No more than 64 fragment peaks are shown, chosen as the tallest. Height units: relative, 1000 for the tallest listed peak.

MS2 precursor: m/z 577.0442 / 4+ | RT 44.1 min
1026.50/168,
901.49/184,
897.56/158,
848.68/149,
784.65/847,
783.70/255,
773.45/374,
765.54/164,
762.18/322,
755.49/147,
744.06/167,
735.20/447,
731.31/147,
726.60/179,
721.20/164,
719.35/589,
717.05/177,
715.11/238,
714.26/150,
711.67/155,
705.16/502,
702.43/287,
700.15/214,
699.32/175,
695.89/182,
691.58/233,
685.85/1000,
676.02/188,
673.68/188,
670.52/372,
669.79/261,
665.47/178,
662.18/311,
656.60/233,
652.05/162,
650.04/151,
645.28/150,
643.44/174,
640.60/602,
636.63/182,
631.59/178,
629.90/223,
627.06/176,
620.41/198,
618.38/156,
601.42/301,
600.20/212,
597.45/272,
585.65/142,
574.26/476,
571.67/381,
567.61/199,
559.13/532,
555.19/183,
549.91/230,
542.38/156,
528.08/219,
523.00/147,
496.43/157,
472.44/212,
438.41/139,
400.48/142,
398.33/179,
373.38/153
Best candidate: LFHVQGTNEYNTKATEVTPR
Conf.: near certain, 99%
Runners-up: none
Mods: none
Formula: C101H157N29O33
Precursor mass error: -0.9 ppm
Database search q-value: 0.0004
Measured neutral mass: 2304.148 Da
Peak assignments:
373.38: y3
398.33: b3
472.44: y4
559.13: y10^2
601.42: y5
640.60: y11^2
702.43: y6
705.16: y12^2
755.49: y7-H2O or a7
762.18: y13^2
765.54: b7-H2O
773.45: y7
897.56: b8
901.49: y8
1026.50: b9

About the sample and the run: Species sampled: Pogona vitticeps. Proteins were cut into peptides with trypsin. The data come from Orbitrap Fusion Lumos. Fragments were measured at unit resolution, so match them within 0.5 m/z.